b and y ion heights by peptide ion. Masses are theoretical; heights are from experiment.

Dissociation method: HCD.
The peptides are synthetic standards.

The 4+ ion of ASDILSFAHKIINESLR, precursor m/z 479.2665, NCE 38
(159.076,19) [b2+] (175.119,24) [y1+] (274.103,9) [b3+] (288.203,6) [y2+]
(375.235,25) [y3+] (486.795,7) [y8++] (504.278,14) [y4+] (555.325,40) [y9++]
(590.844,13) [y10++] (618.321,40) [y5+] (664.378,9) [y11++] (707.894,34) [y12++]
(731.405,66) [y6+] (764.436,24) [y13++] (820.978,2) [y14++] (844.489,100) [y7+]
(972.584,74) [y8+] (1109.643,18) [y9+] (1180.680,7) [y10+]

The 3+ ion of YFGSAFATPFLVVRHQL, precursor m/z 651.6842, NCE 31
(260.160,4) [y2+] (311.139,30) [b2+] (368.160,9) [b3+] (397.219,6) [y3+]
(432.774,2) [y7++] (455.193,4) [b4+] (553.320,9) [y4+] (554.835,36) [y9++]
(605.359,17) [y10++] (640.877,12) [y11++] (652.389,100) [y5+] (714.411,15) [y12++]
(749.930,9) [y13++] (751.457,22) [y6+] (793.446,5) [y14++] (821.957,40) [y15++]
(864.541,14) [y7+] (895.491,11) [y16++] (1011.610,7) [y8+] (1108.663,72) [y9+]
(1209.710,14) [y10+] (1280.747,8) [y11+]

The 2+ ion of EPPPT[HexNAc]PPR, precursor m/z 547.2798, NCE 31
(175.119,4) [y1+] (227.103,18) [b2+] (324.155,3) [b3+] (369.224,34) [y3+]
(434.232,48) [y6++] (482.759,21) [y7++] (673.352,3) [y4+] (770.404,27) [y5+]
(867.457,100) [y6+]

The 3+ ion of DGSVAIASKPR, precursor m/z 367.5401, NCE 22
(173.056,19) [b2+] (244.153,3) [y4++] (260.088,9) [b3+] (272.172,9) [y2+]
(279.672,18) [y5++] (336.214,24) [y6++] (371.732,100) [y7++] (400.267,4) [y3+]
(421.266,44) [y8++] (430.193,2) [b5+] (464.782,36) [y9++] (487.299,19) [y4+]
(493.293,19) [y10++] (558.336,41) [y5+] (671.420,13) [y6+] (742.457,11) [y7+]

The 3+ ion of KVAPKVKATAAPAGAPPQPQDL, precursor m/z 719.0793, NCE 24
(247.129,3) [y2+] (299.208,3) [b3+] (375.187,2) [y3+] (472.240,65) [y4+]
(533.343,4) [b11++] (617.388,3) [b13++] (645.898,3) [b14++] (681.417,43) [b15++]
(697.352,2) [y6+] (729.943,9) [b16++] (778.470,3) [b17++] (794.404,16) [y7+]
(842.499,100) [b18++] (891.025,1) [b19++] (955.055,3) [b20++] (1012.568,2) [b21++]
(1065.678,4) [b11+] (1233.768,1) [b13+] (1361.826,12) [b15+]